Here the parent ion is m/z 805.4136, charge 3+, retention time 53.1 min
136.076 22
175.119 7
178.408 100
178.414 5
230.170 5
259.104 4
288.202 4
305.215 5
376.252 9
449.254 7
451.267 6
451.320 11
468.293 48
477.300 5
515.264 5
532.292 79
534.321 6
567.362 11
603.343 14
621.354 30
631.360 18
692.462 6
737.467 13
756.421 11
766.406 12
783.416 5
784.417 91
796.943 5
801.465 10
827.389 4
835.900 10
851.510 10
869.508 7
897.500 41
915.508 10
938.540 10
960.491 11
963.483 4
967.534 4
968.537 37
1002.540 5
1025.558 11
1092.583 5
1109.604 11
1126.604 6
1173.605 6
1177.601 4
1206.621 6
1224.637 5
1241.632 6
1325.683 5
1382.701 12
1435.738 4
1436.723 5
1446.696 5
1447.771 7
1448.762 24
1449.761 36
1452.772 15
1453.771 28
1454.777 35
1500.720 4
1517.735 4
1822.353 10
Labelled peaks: 136.076 Imm-Y, 175.119 y1+, 259.104 int(GNS), 288.202 y2+, 305.215 intact tag, 376.252 b1+, 468.293 y4-CH4SO+, 477.300 b2+, 515.264 y4-NH3+, 532.292 y4+, 534.321 b3+, 567.362 y5-CH4SO+, 603.343 b4-H2O+, 621.354 b4+, 631.360 y5+, 737.467 y7-CH4SO+, 756.421 a5+, 766.406 b5-H2O+, 784.417 b5+, 801.465 y7+, 851.510 y8-CH4SO+, 869.508 a6+, 897.500 b6+, 915.508 y8+, 938.540 y9-CH4SO+, 968.537 b7+, 1002.540 y9+, 1025.558 b8+, 1109.604 y11-CH4SO+, 1126.604 b9+, 1173.605 y11+, 1224.637 y12-CH4SO+, 1241.632 b10+, 1325.683 y13-CH4SO+, 1382.701 y14-CH4SO+, 1446.696 y14+, 1500.720 y15-NH3+, 1517.735 y15+
Ranking: {"(+304.21)-ATGSYIAGTN(+0.98)GNSNGLVPM(+15.99)LR": 0.98}
Modifications: a TMTpro tag on the N-terminus, deamidation on N10 and oxidation on M19 | Monoisotopic mass: 2413.2232 Da | Mass error: -1.8 ppm | Matched intensity: 62% | Bonds covered: 17 of 20 | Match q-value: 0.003 | Measured neutral mass: 2413.219 Da

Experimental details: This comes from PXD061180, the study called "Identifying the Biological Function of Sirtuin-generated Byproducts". Material from Homo sapiens was analysed. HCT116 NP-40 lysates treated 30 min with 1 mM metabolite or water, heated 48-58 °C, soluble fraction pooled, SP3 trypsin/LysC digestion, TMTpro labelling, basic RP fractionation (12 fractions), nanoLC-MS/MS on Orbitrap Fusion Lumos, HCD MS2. Sample conditions: strain: HCT116; material: cell lysate; extract: soluble fraction after 48-58 °C heat gradient; multiplexed treatments: water control, O-acetyl-ADP-ribose, ADP-ribose, nicotinamide, NAD, AMP (1 mM each). The digestion used trypsin. Mass spectrometer Orbitrap Fusion Lumos, fragmentation HCD.